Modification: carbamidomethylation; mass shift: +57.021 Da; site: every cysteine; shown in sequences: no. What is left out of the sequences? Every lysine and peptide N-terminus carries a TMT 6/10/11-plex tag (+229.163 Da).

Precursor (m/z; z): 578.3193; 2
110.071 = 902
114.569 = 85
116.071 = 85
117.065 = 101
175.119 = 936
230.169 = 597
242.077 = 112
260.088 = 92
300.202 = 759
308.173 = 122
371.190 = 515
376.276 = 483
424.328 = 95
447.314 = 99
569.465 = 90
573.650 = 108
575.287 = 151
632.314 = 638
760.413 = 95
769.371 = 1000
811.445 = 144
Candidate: DTEGHLVR 99%
Chemical formula: C46[13C]4H83N14[15N]O16
Calculated mass: 1154.6247 Da
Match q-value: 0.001
Taxon: Homo sapiens
Neutral mass: 1154.624 Da
Assignments: 175.12 y1 +R, 811.45 y7, 575.29 b3 +DTE, 632.31 b4 +G, 769.37 b5 +H, 308.17 internal-GHL, 110.07 immonium H, 230.17 whole tag

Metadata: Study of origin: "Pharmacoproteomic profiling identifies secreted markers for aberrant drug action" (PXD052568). The origin of the sample is Homo sapiens. The proteins had been digested by trypsin.